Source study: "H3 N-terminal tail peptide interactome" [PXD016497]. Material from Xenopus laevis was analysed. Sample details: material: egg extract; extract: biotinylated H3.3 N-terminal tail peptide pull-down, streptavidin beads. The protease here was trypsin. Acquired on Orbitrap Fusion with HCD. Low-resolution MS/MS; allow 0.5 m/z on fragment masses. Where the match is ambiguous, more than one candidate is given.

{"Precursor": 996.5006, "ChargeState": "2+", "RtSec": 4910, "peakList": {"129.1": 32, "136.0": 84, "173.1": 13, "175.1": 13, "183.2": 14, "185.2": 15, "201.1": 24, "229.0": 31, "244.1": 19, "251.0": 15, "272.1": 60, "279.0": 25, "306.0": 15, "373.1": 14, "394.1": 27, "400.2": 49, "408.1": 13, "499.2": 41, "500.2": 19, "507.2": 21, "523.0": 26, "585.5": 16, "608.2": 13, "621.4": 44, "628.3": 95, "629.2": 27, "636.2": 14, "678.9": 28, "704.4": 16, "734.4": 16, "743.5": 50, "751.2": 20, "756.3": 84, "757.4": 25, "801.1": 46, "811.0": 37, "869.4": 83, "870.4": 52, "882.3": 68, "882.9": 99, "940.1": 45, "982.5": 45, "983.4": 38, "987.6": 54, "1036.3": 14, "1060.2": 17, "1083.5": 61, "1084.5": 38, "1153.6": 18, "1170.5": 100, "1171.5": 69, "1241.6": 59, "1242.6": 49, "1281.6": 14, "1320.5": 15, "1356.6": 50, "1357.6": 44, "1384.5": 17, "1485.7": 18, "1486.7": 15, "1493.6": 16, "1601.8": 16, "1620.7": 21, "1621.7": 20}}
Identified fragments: 175.1 [y1], 272.1 [y2], 400.2 [y3], 499.2 [y4], 628.3 [y5], 756.3 [y6], 869.4 [y7], 982.5 [y8], 1083.5 [y9], 1170.5 [y10], 1241.6 [y11], 621.4 [y11(2+)], 1356.6 [y12], 678.9 [y12(2+)], 1485.7 [y13], 743.5 [y13(2+)], 801.1 [y14(2+)], 882.9 [y15(2+)], 940.1 [y16(2+)], 229.0 [b2], 507.2 [b4], 636.2 [b5], 751.2 [b6], 1493.6 [b13], 1153.6 [y10-NH3], 734.4 [y13-H2O(2+)], 201.1 [a2], 608.2 [a5], 987.6 [parent-H2O(2+)], 136.0 [imm. Y], 629.2 [y5 isotope], 757.4 [y6 isotope], 870.4 [y7 isotope], 1084.5 [y9 isotope], 1171.5 [y10 isotope], 1242.6 [y11 isotope], 1357.6 [y12 isotope], 1486.7 [y13 isotope]
Interpretation: LDYDEDASTLLKEVQPR (prob. 0.99)
PTMs: none; Precursor error: +1.0 ppm; Matched intensity: 75%; Bond coverage: 16 of 16; Source protein: MGC78939 protein (st13.S, Q6DEC8); Residues: 209-225; Taxon: Xenopus laevis; Residues whose order the peaks leave open: none